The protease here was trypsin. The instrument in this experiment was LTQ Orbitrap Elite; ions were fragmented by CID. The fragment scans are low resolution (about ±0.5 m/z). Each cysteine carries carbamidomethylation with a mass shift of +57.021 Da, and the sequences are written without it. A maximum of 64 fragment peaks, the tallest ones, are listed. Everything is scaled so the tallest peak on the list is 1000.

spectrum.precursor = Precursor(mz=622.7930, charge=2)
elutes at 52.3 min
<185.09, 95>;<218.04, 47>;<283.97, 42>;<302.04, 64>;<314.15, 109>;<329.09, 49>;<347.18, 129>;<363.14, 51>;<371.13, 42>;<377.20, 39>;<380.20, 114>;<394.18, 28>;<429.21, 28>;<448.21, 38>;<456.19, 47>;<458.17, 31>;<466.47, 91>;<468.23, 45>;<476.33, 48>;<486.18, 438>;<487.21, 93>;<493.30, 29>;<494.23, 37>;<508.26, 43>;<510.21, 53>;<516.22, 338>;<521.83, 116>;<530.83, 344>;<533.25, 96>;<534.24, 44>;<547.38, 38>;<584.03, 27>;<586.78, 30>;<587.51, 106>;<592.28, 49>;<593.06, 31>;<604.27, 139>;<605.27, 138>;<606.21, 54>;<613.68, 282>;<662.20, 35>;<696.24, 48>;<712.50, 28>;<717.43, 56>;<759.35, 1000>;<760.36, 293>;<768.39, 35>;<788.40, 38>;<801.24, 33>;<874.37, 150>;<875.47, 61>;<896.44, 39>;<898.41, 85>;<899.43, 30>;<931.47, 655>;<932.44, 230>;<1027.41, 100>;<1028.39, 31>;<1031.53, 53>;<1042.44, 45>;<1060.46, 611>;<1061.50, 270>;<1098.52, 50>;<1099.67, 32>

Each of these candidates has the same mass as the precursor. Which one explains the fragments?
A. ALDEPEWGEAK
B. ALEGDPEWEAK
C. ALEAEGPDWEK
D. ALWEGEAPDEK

B fits best.

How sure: confident
Peak identities:
y2: 218.04
y3: 347.18
y4: 533.25
y6: 759.35
y6^2+: 380.20
y7: 874.37
y8: 931.47
y8^2+: 466.47
y9: 1060.46
y9^2+: 530.83
y10^2+: 587.51
b2: 185.09
b3: 314.15
b4: 371.13
b5: 486.18
b8: 898.41
b9: 1027.41
b10: 1098.52
y3-H2O: 329.09
y4-NH3: 516.22
y9-H2O: 1042.44
y9-H2O^2+: 521.83
b5-H2O: 468.23
a5: 458.17
parent-H2O^2+: 613.68
b5 13C: 487.21
y4 13C: 534.24
y6 13C: 760.36
y7 13C: 875.47
b8 13C: 899.43
y8 13C: 932.44
b9 13C: 1028.39
y9 13C: 1061.50
b10 13C: 1099.67